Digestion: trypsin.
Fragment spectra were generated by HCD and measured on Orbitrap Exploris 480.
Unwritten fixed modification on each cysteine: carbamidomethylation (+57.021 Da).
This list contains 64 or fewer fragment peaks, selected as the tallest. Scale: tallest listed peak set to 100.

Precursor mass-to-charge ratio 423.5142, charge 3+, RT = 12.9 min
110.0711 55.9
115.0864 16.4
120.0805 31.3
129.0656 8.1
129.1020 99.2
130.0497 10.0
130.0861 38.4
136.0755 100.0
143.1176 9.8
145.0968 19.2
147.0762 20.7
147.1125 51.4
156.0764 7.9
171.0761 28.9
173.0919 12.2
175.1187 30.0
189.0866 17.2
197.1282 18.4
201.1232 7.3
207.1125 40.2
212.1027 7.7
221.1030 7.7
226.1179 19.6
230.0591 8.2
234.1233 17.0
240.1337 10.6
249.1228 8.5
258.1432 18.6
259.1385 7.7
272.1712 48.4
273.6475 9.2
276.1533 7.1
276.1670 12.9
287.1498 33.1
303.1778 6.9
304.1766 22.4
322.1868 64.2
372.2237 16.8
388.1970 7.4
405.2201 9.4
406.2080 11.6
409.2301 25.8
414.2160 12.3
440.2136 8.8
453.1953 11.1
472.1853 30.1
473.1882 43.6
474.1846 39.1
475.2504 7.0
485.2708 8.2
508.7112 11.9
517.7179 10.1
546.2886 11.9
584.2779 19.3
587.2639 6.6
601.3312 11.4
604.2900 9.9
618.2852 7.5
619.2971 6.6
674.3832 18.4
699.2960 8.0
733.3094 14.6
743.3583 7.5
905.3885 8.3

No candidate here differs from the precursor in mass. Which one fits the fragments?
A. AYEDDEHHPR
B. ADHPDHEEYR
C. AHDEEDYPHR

Answer: A
The matched b and y ions number 8 for A, 1 for B and 2 for C.

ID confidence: firm
Peak annotations: H immonium 110.0711; Y immonium 136.0755; y1 175.1187; a2 207.1125; y2 272.1712; y4^2+ 273.6475; y3 409.2301; y7^2+ 453.1953; y8-18^2+ 508.7112; y8^2+ 517.7179; y4 546.2886; y7 905.3885